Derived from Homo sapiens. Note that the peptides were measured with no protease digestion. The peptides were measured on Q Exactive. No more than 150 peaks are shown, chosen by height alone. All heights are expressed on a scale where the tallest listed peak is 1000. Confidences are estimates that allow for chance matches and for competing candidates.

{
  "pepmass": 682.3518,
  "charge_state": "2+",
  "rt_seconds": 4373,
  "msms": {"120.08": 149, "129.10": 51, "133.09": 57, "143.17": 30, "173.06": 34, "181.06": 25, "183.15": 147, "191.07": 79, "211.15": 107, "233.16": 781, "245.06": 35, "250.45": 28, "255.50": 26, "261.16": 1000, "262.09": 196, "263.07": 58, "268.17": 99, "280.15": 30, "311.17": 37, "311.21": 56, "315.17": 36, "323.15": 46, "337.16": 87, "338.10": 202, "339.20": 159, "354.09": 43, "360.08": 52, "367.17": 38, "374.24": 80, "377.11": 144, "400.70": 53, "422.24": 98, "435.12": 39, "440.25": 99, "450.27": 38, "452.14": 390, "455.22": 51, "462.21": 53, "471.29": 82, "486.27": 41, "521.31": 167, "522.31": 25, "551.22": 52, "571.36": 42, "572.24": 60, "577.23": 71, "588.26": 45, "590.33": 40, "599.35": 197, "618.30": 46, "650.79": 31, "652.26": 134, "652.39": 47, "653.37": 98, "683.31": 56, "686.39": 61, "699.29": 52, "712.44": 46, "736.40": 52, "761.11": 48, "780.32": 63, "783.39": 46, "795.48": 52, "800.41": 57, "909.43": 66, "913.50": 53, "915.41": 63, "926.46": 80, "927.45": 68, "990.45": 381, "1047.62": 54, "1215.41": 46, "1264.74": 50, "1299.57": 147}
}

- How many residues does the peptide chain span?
  Length: 13 residues.

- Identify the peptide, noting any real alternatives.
  FILPIGATVNM[Oxidation]DG
Chance of being right: 0.99
Lower-ranked matches: none

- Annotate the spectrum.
  120.08,imm. F
173.06,y_2-H2O
183.15,LP-CO internal
191.07,y_2
211.15,LP internal
233.16,a_2
261.16,b_2
262.09,NM[Oxidation] internal
263.07,M[Oxidation]D internal
268.17,PIG internal
315.17,TVN internal
338.10,y_3
339.20,PIGA internal
374.24,b_3
377.11,NM[Oxidation]D internal
435.12,y_4-NH3
440.25,PIGAT internal
452.14,y_4
462.21,TVNM[Oxidation] internal
471.29,b_4
551.22,y_5
588.26,y_6-CH4SO
652.26,y_6
712.44,b_7
780.32,y_8
795.48,b_8-H2O
926.46,y_10-CH4SO
990.45,y_10

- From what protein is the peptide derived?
  Neutral amino acid transporter B(0) (SLC1A5, Q15758), residues 377 to 389 (not unique: other genes encoding it, 1).

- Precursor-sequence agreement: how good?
  Since the calculated m/z is 682.3499, the error works out to +2.7 ppm.

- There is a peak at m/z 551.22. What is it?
  The m/z 551.22 peak is y_5, meaning the last 5 residues (VNMDG), charge 1+.

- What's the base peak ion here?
  m/z 261.16: b_2, the first 2 residues (FI), charge 1+.